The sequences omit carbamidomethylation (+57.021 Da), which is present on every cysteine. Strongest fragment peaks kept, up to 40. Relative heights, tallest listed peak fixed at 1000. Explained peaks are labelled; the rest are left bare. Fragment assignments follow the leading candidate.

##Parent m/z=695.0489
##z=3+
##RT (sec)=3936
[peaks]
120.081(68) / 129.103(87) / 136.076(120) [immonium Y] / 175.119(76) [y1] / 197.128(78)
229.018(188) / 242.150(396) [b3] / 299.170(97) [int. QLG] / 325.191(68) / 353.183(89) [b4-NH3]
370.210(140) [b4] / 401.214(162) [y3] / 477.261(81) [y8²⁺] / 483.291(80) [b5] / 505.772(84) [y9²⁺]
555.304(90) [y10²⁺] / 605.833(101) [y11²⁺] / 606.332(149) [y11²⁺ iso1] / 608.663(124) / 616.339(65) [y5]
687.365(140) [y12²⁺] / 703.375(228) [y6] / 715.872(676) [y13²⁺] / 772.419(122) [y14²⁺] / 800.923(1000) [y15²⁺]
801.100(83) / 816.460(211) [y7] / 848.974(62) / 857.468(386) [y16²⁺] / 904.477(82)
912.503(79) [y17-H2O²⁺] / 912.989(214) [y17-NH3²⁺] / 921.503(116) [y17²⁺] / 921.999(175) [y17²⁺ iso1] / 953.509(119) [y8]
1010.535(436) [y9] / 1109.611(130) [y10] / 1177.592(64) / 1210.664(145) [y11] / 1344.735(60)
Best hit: GAIQLGIGYTVGHLSSKPER, confident
Mods: none | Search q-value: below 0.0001 | Taxon: Homo sapiens | Precursor neutral mass: 2082.125 Da

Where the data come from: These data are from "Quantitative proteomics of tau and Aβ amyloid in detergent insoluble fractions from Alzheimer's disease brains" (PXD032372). Species sampled: Homo sapiens. Experimental condition: material: frontal cortex; clinical group: Alzheimer's disease. Proteins were cut into peptides with trypsin. How were the spectra acquired? On Orbitrap Eclipse, using HCD.